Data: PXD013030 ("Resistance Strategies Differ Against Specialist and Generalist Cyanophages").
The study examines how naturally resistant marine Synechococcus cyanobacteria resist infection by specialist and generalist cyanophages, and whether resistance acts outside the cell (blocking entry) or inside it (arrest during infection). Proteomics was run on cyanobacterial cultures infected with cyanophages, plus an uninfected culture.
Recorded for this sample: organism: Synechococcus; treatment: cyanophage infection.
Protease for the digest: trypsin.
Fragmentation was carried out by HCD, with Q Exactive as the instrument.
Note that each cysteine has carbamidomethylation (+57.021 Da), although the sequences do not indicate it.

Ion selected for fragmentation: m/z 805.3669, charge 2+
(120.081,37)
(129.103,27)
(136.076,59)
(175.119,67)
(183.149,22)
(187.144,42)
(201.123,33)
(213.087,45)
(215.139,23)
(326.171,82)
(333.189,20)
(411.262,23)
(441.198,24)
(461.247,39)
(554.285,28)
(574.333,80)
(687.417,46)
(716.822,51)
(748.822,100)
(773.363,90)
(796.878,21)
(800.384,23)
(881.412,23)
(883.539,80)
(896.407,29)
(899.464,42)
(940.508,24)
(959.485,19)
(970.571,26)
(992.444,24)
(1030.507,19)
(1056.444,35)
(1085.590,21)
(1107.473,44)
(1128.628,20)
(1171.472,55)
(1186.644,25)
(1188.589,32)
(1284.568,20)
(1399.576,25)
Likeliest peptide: LPDLN(deam)CTSVESAM(ox)R (confidence 99%)
Modified residues: deamidation on N5 and oxidation on M13; Molecular formula: C64H108N18O26S2; Backbone bonds with an ion: 7 of 13; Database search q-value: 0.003; Precursor neutral mass: 1608.719 Da; Stretches of unproven order: T7-M13
Annotated peaks:
175.119,y1
183.149,a2
326.171,b3
441.198,PDLN(deam) internal
554.285,b5
716.822,y13-CH4SO^2+
748.822,y13^2+
773.363,p-CH4SO^2+
896.407,y8
992.444,y9-CH4SO
1056.444,y9
1107.473,y10-CH4SO
1171.472,y10
1284.568,y11
1399.576,y12